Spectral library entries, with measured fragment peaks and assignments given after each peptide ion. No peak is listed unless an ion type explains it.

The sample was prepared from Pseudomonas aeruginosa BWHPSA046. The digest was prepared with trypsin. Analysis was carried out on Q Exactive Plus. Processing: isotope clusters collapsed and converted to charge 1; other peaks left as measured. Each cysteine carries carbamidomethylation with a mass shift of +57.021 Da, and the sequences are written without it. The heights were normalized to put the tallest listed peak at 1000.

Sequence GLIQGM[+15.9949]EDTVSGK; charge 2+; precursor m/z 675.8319
1. (101.071, 223) immonium Q
2. (129.102, 38) y1-H2O
3. (143.118, 169) a2
4. (171.112, 217) b2
5. (204.134, 124) y2
6. (284.196, 191) b3
7. (291.166, 406) y3
8. (299.169, 41) IQG internal
9. (390.235, 85) y4
10. (491.281, 109) y5
11. (534.235, 103) y10^2+
12. (582.262, 39) y11-NH3^2+
13. (590.779, 84) y11^2+
14. (606.312, 74) y6
15. (735.348, 115) y7
16. (875.410, 378) y9-CH4SO
17. (882.385, 136) y8
18. (921.394, 41) y9-H2O
19. (939.406, 1000) y9
20. (1003.465, 124) y10-CH4SO
21. (1049.456, 419) y10-H2O
22. (1050.439, 297) y10-NH3
23. (1067.465, 236) y10
24. (1180.546, 51) y11
Est. probability: 0.99

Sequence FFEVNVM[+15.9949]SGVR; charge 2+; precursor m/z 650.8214
1. (267.149, 1000) a2
2. (295.144, 469) b2
3. (331.208, 42) y3
4. (418.240, 130) y4
5. (424.188, 233) b3
6. (565.276, 356) y5
7. (664.348, 209) y6
8. (714.392, 215) y7-CH4SO
9. (778.386, 762) y7
10. (877.453, 546) y8
11. (942.503, 229) y9-CH4SO
12. (1006.499, 698) y9
Est. probability: 0.99